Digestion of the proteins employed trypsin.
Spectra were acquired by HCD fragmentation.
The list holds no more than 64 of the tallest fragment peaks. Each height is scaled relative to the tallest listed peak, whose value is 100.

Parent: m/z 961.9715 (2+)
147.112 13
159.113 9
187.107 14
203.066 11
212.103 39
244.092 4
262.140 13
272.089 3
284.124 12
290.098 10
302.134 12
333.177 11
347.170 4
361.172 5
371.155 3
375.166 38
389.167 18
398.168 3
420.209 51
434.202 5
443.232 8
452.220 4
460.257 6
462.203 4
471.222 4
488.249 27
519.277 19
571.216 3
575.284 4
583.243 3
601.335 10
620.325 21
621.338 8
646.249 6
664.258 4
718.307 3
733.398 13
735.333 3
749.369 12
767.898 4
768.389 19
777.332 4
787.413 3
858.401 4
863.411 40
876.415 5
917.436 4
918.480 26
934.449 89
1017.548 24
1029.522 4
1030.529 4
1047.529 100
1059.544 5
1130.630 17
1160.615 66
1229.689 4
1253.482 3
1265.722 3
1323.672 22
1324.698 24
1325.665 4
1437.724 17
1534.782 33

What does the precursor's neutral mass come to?
A neutral mass of 1921.928 Da follows from (m/z − 1.00728) × 2.

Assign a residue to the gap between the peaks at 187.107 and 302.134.
Measured gap 115.027 versus residue mass 115.027: a match to aspartate (D).

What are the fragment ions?
147.112 (y1), 262.140 (y2), 333.177 (y3), 420.209 (y4), 519.277 (y5), 620.325 (y6), 749.369 (y7), 863.411 (y8), 934.449 (y9), 1047.529 (y10), 1160.615 (y11), 1323.672 (y12), 1437.724 (y13), 1534.782 (y14), 767.898 (y14++), 187.107 (b2), 302.134 (b3), 389.167 (b4), 876.415 (b8), 1029.522 (y10-H2O), 284.124 (b3-H2O), 371.155 (b4-H2O), 858.401 (b8-H2O), 159.113 (a2), 361.172 (a4), 203.066 (int. SD), 212.103 (int. PN), 244.092 (int. NE), 272.089 (int. SDS-H2O), 290.098 (int. SDS), 375.166 (int. PNY), 488.249 (int. PNYL), 601.335 (int. PNYLL), 1030.529 (y10-H2O M+1)

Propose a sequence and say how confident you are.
{"VSDSPNYLLANETVSADK": "secure, 99%"}